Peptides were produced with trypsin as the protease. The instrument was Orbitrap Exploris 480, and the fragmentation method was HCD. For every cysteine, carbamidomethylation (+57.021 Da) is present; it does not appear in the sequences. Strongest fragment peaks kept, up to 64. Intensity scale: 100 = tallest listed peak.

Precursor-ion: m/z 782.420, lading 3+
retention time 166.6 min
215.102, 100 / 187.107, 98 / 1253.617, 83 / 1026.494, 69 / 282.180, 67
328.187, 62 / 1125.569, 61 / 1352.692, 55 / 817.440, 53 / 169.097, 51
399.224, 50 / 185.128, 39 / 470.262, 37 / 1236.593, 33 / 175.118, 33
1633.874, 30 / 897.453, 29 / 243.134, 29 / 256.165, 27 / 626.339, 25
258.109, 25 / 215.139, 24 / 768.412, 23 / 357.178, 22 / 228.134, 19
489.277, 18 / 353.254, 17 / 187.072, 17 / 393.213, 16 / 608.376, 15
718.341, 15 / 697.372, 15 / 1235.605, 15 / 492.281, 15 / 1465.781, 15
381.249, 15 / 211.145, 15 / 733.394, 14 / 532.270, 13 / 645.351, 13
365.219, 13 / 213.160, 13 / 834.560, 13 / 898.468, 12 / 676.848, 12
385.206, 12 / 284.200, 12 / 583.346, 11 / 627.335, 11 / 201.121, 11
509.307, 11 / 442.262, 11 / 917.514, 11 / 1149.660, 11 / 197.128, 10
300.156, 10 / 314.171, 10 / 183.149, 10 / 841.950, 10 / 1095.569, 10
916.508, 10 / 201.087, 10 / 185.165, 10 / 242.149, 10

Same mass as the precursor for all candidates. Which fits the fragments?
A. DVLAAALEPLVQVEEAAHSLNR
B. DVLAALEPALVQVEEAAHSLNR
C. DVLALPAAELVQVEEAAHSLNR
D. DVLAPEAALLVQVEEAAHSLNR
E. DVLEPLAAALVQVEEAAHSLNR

B, that is, DVLAALEPALVQVEEAAHSLNR. Looking at matched b and y ions, we get 17 for A, 20 for B, 16 for C, 16 for D and 15 for E.

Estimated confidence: very high, 99%
Fragment matches: y1 = 175.118, y4 = 489.277, y5 = 626.339, y6 = 697.372, y7 = 768.412, y8 = 897.453, y9 = 1026.494, y10 = 1125.569, y11 = 1253.617, y12 = 1352.692, y12^2+ = 676.848, y13 = 1465.781, y13^2+ = 733.394, y15 = 1633.874, y15^2+ = 817.440, b2 = 215.102, b3 = 328.187, b4 = 399.224, b5 = 470.262, b6 = 583.346, y11-18 = 1235.605, y11-17 = 1236.593, a2 = 187.107, int(PA) = 169.097, int(LA) = 185.128, int(VL-28) = 185.165, int(EA) = 201.087, int(SL) = 201.121, int(VL) = 213.160, int(LE-28) = 215.139, int(VQ) = 228.134, int(LE) = 243.134, int(LAA) = 256.165, int(PAL) = 282.180, int(ALE) = 314.171, int(QVE) = 357.178, int(PALV) = 381.249, int(AALE) = 385.206, int(PALVQ) = 509.307, int(PALVQV) = 608.376